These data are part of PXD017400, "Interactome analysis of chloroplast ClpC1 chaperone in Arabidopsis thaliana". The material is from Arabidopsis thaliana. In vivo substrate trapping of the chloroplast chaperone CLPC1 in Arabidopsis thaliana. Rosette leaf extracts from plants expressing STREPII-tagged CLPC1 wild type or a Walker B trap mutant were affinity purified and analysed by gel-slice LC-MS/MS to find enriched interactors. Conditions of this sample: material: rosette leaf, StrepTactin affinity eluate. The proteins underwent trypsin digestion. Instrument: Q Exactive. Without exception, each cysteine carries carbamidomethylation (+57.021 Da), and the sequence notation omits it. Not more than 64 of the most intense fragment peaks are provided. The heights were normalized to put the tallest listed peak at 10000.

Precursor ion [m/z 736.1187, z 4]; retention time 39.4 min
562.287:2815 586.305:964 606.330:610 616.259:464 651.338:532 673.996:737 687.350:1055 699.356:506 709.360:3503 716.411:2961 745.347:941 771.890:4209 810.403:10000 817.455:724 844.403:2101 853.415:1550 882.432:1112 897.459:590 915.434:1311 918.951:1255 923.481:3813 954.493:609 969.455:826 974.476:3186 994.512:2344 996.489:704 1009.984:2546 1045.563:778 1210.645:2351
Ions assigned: {"y6": 562.29, "b11++": 586.31, "y7": 709.36, "b7": 745.35, "b14++": 771.89, "y8": 810.40, "b8": 844.40, "b15++": 853.42, "b9": 915.43, "y9": 923.48, "b18++": 974.48, "y10": 994.51, "b19++": 1009.98}
Possible identities:
  SAKEAEEVAKQIEEYGGQAITFGGDVSK (high)
Modifications: none
Chemical formula: C127H201N33O47
Calculated monoisotopic mass: 2940.4353 Da
Precursor mass error: +3.5 ppm
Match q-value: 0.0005
Neutral mass: 2940.446 Da